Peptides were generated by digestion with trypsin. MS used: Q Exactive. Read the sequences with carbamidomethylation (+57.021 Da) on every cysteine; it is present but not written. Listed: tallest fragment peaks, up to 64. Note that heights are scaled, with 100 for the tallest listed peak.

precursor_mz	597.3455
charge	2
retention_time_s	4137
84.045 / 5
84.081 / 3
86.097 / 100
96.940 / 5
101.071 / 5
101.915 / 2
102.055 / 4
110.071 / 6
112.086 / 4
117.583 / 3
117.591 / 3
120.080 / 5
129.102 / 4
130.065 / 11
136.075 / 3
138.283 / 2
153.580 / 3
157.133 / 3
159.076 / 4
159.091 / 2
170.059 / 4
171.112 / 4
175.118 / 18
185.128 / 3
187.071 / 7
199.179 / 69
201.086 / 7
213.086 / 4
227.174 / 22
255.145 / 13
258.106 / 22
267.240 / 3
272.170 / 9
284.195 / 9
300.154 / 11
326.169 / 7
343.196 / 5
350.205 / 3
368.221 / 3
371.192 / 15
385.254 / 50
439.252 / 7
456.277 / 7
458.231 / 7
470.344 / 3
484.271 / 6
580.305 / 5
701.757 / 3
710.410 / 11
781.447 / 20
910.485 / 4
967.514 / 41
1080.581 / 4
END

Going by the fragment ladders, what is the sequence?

For the precursor at m/z 597.3455 in charge state 2+, the neutral mass is 1192.676 Da.

y-ion series, C-terminus onward, starting at 19.018 (water plus a proton):
y1 175.118: +156.100 = R
y2 272.170: +97.052 = P
y3 385.254: +113.084 = L/I
y? 710.410: +325.156 = a gap (residues unknown)
y? 781.447: +71.037 = A
y? 910.485: +129.038 = E
y? 967.514: +57.029 = G
y? 1080.581: +113.067 = L/I
From the final y ion to the full peptide (MH+): 113.10 = L/I

Here is the b series, read from the N-terminus and starting from a proton (1.007):
b2 227.174: +226.167 = maybe L/I + L/I
b3 284.195: +57.021 = G
b5 484.271: +200.076 = a gap that could be A + E

Sequence with mass gaps: LLGEA<325.156>LPR. Read L as L or I.

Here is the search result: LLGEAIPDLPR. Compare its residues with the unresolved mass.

IPD weighs 325.164, for the gap of 325.156.
Calculated mass 1192.682 Da; observed 1192.676 Da.

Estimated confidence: almost certain
Peak labels: 84.05 [E-H2O immonium] | 86.10 [L/I immonium] | 102.06 [E immonium] | 112.09 [R-NH3 immonium] | 157.13 [int. AI-CO] | 159.08 [int. GE-CO] | 171.11 [int. LG] | 175.12 [y1] | 185.13 [int. AI] | 187.07 [int. GE] | 199.18 [a2] | 201.09 [int. EA] | 213.09 [int. PD] | 227.17 [b2] | 255.15 [y2-NH3] | 258.11 [int. GEA] | 272.17 [y2] | 284.20 [b3] | 300.15 [int. LGE] | 326.17 [int. IPD] | 368.22 [y3-NH3] | 371.19 [int. LGEA] | 385.25 [y3] | 439.25 [int. IPDL] | 456.28 [a5] | 484.27 [b5] | 580.31 [y5-NH3] | 710.41 [y6] | 781.45 [y7] | 910.49 [y8] | 967.51 [y9] | 1080.58 [y10]